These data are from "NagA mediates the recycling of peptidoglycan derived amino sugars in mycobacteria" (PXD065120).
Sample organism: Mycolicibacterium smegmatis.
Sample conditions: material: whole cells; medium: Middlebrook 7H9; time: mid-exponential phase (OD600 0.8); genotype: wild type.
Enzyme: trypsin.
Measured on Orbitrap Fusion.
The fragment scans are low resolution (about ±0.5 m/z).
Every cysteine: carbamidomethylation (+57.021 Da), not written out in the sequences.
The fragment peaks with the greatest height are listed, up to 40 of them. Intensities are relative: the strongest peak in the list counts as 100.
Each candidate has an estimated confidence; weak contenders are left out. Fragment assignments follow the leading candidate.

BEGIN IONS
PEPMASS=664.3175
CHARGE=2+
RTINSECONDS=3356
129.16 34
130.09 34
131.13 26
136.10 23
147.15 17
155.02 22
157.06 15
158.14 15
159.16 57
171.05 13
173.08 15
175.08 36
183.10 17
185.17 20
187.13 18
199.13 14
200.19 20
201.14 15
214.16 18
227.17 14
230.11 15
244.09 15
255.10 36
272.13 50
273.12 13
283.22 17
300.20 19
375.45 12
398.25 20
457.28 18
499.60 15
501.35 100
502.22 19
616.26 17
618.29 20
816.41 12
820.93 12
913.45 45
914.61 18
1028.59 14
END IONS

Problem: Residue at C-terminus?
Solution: R, arginine.

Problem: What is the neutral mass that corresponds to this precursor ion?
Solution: 1326.620 Da, where the mass equals 2 times (m/z − 1.00728).

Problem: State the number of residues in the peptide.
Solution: It contains 11 residues.

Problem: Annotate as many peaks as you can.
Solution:
y4+ 501.35
a2+ 272.13
y8+ 913.45
y1+ 175.08
y4+ isotope 502.22
b2+ 300.20
y8+ isotope 914.61
y8++ 457.28
y5+ 616.26
y1-H2O+ 157.06
y9+ 1028.59
y7+ 816.41

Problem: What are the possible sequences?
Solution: {"WLDPTVDPNDR": 0.99}

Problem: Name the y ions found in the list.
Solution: y1, y4, y5, y7, y8 and y9.

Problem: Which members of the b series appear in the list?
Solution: b2.

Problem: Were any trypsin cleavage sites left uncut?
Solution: Zero missed sites.

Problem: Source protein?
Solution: Alpha/beta hydrolase fold protein (MSMEI_2029, I7FAC0), residues 267 to 277.